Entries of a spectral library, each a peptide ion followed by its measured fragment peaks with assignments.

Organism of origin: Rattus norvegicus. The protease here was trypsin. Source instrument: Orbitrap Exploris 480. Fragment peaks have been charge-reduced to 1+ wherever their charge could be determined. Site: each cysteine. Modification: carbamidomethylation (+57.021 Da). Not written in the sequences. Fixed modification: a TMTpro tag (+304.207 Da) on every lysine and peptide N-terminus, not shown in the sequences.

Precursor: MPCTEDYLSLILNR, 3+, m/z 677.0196
111.231	41
112.045	36
113.163	40
113.687	37
119.049	42
120.080	175
136.075	634 = immonium Y
159.091	236
175.119	173 = y1
190.864	37
191.853	39
213.086	209
227.066	49
227.080	567
227.176	40 = int LI
246.145	44
272.135	54 = y2-NH3
289.161	102 = y2
305.214	202 = tag ion
314.206	77 = int LSL
341.145	52
343.186	68
346.124	41 = int TED
348.256	50
352.190	46
385.217	46 = y3-NH3
402.245	156 = y3
408.259	133 = a1
435.250	45
436.254	999 = b1
451.318	128
456.214	77
465.220	106
468.275	142
510.041	43
510.077	46
515.328	219 = y4
567.345	114
586.761	46
602.328	117
603.207	109 = int PCTED
628.413	208 = y5
681.388	161
693.337	233 = b3
697.385	96
715.444	676 = y6
746.439	53
794.386	135 = b4
828.530	304 = y7
839.475	79
867.470	126
883.455	97
1038.453	399 = b6
1106.620	92 = y9
1153.029	46
1201.517	60 = b7
1460.506	47
Assignment confidence: 0.99

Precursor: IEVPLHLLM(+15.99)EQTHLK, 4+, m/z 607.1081
110.071	999 = immonium H
113.235	25
120.080	110
136.076	24
149.579	22
159.091	77
169.097	39
171.771	23
176.080	23
177.112	34
183.149	45
199.181	27
210.025	33
211.019	22
211.659	41
223.155	71 = int LH-CO
227.076	159
227.087	28
230.169	56
251.150	82 = int LH
305.213	64 = tag ion
323.224	67
336.323	23
341.578	25
351.234	73 = y3++
384.137	22
388.287	66
401.759	25 = y4++
418.298	70 = b1
431.495	24
451.319	521 = y1
502.966	34
524.296	25
547.340	368 = b2
564.403	280 = y2
618.410	43 = a3
619.853	25
628.369	63 = y8-CH4SO++
631.408	30
637.381	71
646.408	557 = b3
660.370	71 = y8++
680.965	37
683.907	45 = b9++
687.372	29
694.965	48
701.408	24
701.462	85 = y3
743.460	64 = b4
753.945	27
758.119	29
802.508	37 = y4
805.414	28
833.860	24
844.835	26
856.544	421 = b5
993.602	234 = b6
1064.694	368
1100.608	26
1106.685	116 = b7
1275.834	122
1368.815	54 = y9-CH4SO
1514.796	26
2330.881	26
Assignment confidence: 0.99

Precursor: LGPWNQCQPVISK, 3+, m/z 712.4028
110.071	260
154.739	76
159.092	257 = immonium W
169.133	470 = int PV-CO
178.064	86
197.128	256 = int PV
210.025	201
227.075	589
227.086	251
230.170	394
266.834	76
289.097	224 = int QC
294.723	92
305.214	239 = tag ion
354.732	120
418.298	557 = b1
436.254	325
451.319	398 = y1
475.320	836 = b2
505.330	149
535.328	82
536.325	87
538.351	999 = y2
568.434	91
651.435	673 = y3
680.912	153
732.350	103
758.452	426 = b4
847.557	477 = y5
872.491	112 = b5
889.587	111
890.590	160
993.648	90
1000.550	175 = b6
1264.761	260
1269.786	252
1331.141	95
Assignment confidence: 0.99